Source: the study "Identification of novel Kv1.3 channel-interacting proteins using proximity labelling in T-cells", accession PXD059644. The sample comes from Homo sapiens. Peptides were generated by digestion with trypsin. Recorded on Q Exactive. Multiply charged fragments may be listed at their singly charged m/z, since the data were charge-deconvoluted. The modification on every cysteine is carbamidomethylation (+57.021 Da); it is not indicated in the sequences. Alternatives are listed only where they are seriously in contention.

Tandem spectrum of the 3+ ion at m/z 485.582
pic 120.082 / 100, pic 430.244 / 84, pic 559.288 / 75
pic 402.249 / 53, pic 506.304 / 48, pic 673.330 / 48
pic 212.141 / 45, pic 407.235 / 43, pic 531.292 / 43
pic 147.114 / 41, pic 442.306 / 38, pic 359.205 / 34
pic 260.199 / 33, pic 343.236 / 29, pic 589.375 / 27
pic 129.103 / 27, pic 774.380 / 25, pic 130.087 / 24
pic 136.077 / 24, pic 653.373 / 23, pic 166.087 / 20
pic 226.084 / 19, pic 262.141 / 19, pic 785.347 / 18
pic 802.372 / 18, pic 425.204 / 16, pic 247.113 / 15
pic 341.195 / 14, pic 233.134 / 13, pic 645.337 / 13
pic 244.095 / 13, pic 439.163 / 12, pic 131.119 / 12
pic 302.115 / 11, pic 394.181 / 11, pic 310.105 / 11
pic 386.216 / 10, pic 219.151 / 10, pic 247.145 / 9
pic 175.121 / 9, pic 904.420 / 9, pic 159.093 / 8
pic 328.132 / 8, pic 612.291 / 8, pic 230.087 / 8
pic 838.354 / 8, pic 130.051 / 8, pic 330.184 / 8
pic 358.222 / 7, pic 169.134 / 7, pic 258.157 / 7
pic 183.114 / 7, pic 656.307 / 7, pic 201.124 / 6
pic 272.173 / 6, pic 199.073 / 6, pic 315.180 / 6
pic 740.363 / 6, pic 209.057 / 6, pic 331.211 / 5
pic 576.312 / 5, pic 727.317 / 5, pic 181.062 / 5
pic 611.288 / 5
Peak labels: [(147.11, "y(1)"), (260.20, "y(2)"), (407.24, "y(3)"), (506.30, "y(4)"), (653.37, "y(5)"), (258.16, "b(2)"), (359.21, "b(3)"), (430.24, "b(4)"), (559.29, "b(5)"), (673.33, "b(6)"), (802.37, "b(7)"), (129.10, "y(1)-18"), (130.09, "y(1)-17"), (343.24, "y(3)-64"), (442.31, "y(4)-64"), (589.38, "y(5)-64"), (341.20, "b(3)-18"), (656.31, "b(6)-17"), (785.35, "b(7)-17"), (331.21, "a(3)"), (402.25, "a(4)"), (531.29, "a(5)"), (645.34, "a(6)"), (774.38, "a(7)"), (219.15, "int. FV-28"), (226.08, "int. EN-18"), (244.10, "int. EN"), (247.11, "int. VM[+15.9949]"), (247.15, "int. FV"), (394.18, "int. FVM[+15.9949]"), (120.08, "immonium F")]
First choice: RTTAENEFVM[+15.9949]LK, near certain, 99%
Molecular formula: C62H103N17O21S | Calculated monoisotopic mass: 1453.7235 Da | Intensity explained: 74% | Backbone bonds with an ion: 10 of 11 | Protein's organism: Homo sapiens | Measured neutral mass: 1453.724 Da